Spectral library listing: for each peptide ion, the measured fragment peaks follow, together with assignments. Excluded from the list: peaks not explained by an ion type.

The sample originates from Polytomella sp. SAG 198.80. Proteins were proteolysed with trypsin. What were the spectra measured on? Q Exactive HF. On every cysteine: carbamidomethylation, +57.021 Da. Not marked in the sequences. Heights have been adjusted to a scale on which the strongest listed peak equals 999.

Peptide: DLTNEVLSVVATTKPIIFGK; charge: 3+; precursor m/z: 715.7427
Peak: 129.1020, Intensity: 16 y_1-H2O
Peak: 201.1227, Intensity: 248 a_2
Peak: 204.1337, Intensity: 34 y_2
Peak: 216.0972, Intensity: 45 internal TN
Peak: 229.1175, Intensity: 96 b_2
Peak: 244.0919, Intensity: 46 internal NE
Peak: 282.1800, Intensity: 48 internal VLS-H2O
Peak: 286.1753, Intensity: 17 internal SVV
Peak: 300.1907, Intensity: 28 internal VLS
Peak: 312.1543, Intensity: 28 b_3-H2O
Peak: 324.2275, Intensity: 22 internal PII
Peak: 330.1646, Intensity: 32 b_3
Peak: 343.1600, Intensity: 69 internal NEV
Peak: 345.1391, Intensity: 90 internal TNE
Peak: 351.2016, Intensity: 106 y_3
Peak: 427.1822, Intensity: 42 b_4-NH3
Peak: 444.2069, Intensity: 50 b_4
Peak: 464.2845, Intensity: 61 y_4
Peak: 471.2940, Intensity: 31 internal PIIF
Peak: 502.8087, Intensity: 23 y_9 2+
Peak: 528.3123, Intensity: 18 internal PIIFG
Peak: 538.3278, Intensity: 69 y_10 2+
Peak: 573.2501, Intensity: 48 b_5
Peak: 578.8574, Intensity: 17 y_11-H2O 2+
Peak: 587.8633, Intensity: 93 y_11 2+
Peak: 637.3934, Intensity: 63 y_12 2+
Peak: 671.9070, Intensity: 24 y_13-H2O 2+
Peak: 674.4213, Intensity: 551 y_6
Peak: 680.9115, Intensity: 169 y_13 2+
Peak: 737.4536, Intensity: 203 y_14 2+
Peak: 767.3940, Intensity: 26 b_7-H2O
Peak: 786.9869, Intensity: 51 y_15 2+
Peak: 802.5150, Intensity: 153 y_7
Peak: 851.5071, Intensity: 44 y_16 2+
Peak: 903.5620, Intensity: 247 y_8
Peak: 1004.6116, Intensity: 492 y_9
Peak: 1057.6367, Intensity: 71 y_10-H2O
Peak: 1075.6472, Intensity: 999 y_10
Peak: 1174.7167, Intensity: 945 y_11
Peak: 1273.7812, Intensity: 269 y_12
Peak: 1360.8184, Intensity: 569 y_13
Peak: 1473.8966, Intensity: 325 y_14
Certainty: 99%

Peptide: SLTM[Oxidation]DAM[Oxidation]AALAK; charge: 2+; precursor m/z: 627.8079
Peak: 129.1024, Intensity: 70 y_1-H2O
Peak: 147.1130, Intensity: 85 y_1
Peak: 173.1286, Intensity: 347 a_2
Peak: 201.1234, Intensity: 147 b_2
Peak: 218.1501, Intensity: 136 y_2
Peak: 284.1611, Intensity: 62 b_3-H2O
Peak: 302.1707, Intensity: 70 b_3
Peak: 331.2328, Intensity: 122 y_3
Peak: 402.2718, Intensity: 104 y_4
Peak: 473.3091, Intensity: 146 y_5
Peak: 495.7513, Intensity: 162 y_10-CH4SO 2+
Peak: 527.7473, Intensity: 55 y_10 2+
Peak: 546.2152, Intensity: 46 b_5-H2O
Peak: 556.3439, Intensity: 165 y_6-CH4SO
Peak: 620.3403, Intensity: 169 y_6
Peak: 691.3781, Intensity: 356 y_7
Peak: 742.4080, Intensity: 843 y_8-CH4SO
Peak: 806.4045, Intensity: 999 y_8
Peak: 889.4426, Intensity: 630 y_9-CH4SO
Peak: 953.4470, Intensity: 251 y_9
Peak: 1054.4772, Intensity: 191 y_10
Certainty: 99%